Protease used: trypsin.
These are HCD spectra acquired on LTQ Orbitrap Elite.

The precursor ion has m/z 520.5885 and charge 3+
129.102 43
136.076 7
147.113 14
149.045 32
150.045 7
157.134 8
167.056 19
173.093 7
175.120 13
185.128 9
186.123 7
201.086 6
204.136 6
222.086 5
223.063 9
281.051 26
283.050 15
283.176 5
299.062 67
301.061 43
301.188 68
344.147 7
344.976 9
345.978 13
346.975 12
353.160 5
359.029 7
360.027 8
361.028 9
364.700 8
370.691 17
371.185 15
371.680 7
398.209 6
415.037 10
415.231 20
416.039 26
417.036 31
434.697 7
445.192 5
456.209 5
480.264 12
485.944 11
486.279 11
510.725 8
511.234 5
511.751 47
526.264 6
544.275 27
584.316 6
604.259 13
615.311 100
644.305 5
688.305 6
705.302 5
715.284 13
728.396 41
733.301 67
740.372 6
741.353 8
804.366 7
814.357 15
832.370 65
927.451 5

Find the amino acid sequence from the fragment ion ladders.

The precursor at m/z 520.5885, charge 3+, has a neutral mass of 1558.744 Da.

Starting from water plus a proton (19.018), the y series reads from the C-terminus:
y1 147.113: +128.095 = K
y2 204.136: +57.023 = G
y3 301.188: +97.052 = P
y4 415.231: +114.043 = N
y5 544.275: +129.044 = E
y6 615.311: +71.036 = A
y7 728.396: +113.085 = L/I
End of the y ladder to MH+: 831.35 = a stretch of undetermined residues

b series, read from the N-terminus, starting from a proton (1.007):
b? 604.259: +603.252 = a stretch of undetermined residues
b? 733.301: +129.042 = E
b? 832.370: +99.069 = V

From these steps alone: [603.252]EVLAENPGK. L stands for leucine or isoleucine, which have the same mass.

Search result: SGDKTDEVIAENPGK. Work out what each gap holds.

603.252 Da is SGDKTD, whose residues add up to 603.250.
Its calculated mass is 1558.747 Da, and the precursor gives 1558.744.

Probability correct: 99%
Assignments: y1-H2O = 129.10, y1 = 147.11, internal IA-CO = 157.13, internal AE-CO = 173.09, internal IA = 185.13, y2-H2O = 186.12, internal AE = 201.09, y2 = 204.14, y3-H2O = 283.18, y3 = 301.19, internal DEV = 344.15, y7^2 = 364.70, y4-NH3 = 398.21, y4 = 415.23, internal TDEV = 445.19, y5-H2O = 526.26, y5 = 544.28, b6 = 604.26, y6 = 615.31, a7 = 705.30, b7-H2O = 715.28, y7 = 728.40, b7 = 733.30, b8-H2O = 814.36, b8 = 832.37, b9-H2O = 927.45